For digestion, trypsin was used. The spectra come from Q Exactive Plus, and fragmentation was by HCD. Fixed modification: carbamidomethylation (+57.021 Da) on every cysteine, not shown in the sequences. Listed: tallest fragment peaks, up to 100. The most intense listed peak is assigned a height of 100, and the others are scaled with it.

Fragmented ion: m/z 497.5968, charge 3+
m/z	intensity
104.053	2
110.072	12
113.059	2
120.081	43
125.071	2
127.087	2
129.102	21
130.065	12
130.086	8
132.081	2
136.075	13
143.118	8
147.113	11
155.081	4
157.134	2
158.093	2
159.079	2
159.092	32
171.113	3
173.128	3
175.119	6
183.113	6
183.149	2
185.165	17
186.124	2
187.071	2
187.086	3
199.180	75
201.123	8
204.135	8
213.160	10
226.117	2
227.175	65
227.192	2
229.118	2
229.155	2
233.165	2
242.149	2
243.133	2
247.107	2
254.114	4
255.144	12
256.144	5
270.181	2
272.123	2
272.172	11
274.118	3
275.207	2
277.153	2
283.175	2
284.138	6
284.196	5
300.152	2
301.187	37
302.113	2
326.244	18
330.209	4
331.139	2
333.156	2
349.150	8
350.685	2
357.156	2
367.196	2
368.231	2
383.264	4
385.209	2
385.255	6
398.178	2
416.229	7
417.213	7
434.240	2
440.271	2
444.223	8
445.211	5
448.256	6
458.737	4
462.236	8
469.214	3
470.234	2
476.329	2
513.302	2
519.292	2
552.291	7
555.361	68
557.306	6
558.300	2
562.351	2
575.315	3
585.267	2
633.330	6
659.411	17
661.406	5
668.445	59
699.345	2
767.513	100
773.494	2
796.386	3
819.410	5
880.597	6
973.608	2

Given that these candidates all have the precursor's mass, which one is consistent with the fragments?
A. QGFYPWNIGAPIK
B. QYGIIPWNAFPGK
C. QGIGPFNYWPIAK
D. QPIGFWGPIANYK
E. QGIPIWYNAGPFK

Selected: B, QYGIIPWNAFPGK.

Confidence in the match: very high, 99%
Marked peaks:
| m/z | ion |
|---|---|
| 120.081 | Imm-F |
| 129.102 | y_1-H2O |
| 130.086 | y_1-NH3 |
| 136.075 | Imm-Y |
| 147.113 | y_1 |
| 159.092 | Imm-W |
| 186.124 | y_2-H2O |
| 204.135 | y_2 |
| 274.118 | b_2-H2O |
| 283.175 | y_3-H2O |
| 284.196 | int. GII |
| 301.187 | y_3 |
| 331.139 | b_3-H2O |
| 333.156 | int. NAF |
| 349.150 | b_3 |
| 434.240 | a_4 |
| 444.223 | b_4-H2O |
| 445.211 | b_4-NH3 |
| 448.256 | y_4 |
| 458.737 | y_8 2+ |
| 462.236 | b_4 |
| 519.292 | y_5 |
| 557.306 | b_5-H2O |
| 575.315 | b_5 |
| 633.330 | y_6 |
| 819.410 | y_7 |